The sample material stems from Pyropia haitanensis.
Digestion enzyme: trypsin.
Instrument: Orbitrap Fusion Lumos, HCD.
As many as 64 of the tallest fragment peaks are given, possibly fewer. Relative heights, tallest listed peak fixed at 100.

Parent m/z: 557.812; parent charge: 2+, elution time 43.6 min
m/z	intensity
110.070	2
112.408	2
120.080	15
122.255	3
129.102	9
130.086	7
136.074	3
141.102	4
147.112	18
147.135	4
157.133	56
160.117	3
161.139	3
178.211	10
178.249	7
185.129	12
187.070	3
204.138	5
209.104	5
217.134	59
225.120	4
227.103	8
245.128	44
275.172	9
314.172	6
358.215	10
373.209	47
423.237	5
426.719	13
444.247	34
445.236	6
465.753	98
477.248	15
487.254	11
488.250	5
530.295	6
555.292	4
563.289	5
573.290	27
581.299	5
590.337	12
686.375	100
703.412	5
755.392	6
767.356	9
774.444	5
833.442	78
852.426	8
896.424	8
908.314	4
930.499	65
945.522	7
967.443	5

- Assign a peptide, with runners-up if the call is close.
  {"AIPFLEAPEK": "99%"}

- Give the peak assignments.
  - 120.080: imm F
- 129.102: y1-H2O
- 130.086: y1-NH3
- 147.112: y1
- 157.133: a2
- 185.129: b2
- 217.134: PF-CO internal
- 227.103: PE internal
- 245.128: PF internal
- 314.172: LEA internal
- 358.215: IPF internal
- 373.209: y3
- 444.247: y4
- 465.753: y8²⁺
- 487.254: PFLE internal
- 573.290: y5
- 686.375: y6
- 833.442: y7
- 930.499: y8
Likely interfering peptide: AHTLSAEGEALIAMAGK (3+), giving b2 209.104, y3 275.172, b4 423.237, y5 477.248, y6 590.337